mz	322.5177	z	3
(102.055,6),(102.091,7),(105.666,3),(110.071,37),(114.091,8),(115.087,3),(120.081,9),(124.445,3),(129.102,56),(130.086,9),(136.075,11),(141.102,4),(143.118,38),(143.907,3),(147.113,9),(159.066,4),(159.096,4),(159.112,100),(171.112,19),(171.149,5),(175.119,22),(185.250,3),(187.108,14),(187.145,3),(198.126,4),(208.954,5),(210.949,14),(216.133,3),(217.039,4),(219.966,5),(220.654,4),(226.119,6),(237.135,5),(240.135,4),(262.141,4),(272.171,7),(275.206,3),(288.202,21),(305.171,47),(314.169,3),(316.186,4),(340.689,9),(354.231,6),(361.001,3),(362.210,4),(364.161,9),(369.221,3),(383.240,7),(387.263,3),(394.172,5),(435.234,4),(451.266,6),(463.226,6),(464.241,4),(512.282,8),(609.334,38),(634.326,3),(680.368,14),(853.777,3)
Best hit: SVVAPEHVK
Assignment confidence: high
Mods: none; Elemental formula: C43H72N12O13; Precursor neutral mass: 964.531 Da; Order taken from the database: S1-V2, H7-V8
Explained peaks: 102.055 is imm. E | 110.071 is imm. H | 129.102 is y1-H2O | 130.086 is y1-NH3 | 143.118 is int VA-CO | 147.113 is y1 | 159.112 is a2 | 171.112 is int VA | 187.108 is b2 | 237.135 is int HV | 305.171 is y5²⁺ | 340.689 is y6²⁺ | 364.161 is int PEH | 383.240 is y3 | 463.226 is int PEHV | 512.282 is y4 | 609.334 is y5 | 680.368 is y6

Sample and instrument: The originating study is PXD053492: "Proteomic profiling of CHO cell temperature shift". Sample species: Cricetulus griseus. Enzyme: trypsin. Fragment spectra were generated by HCD and measured on Orbitrap Eclipse.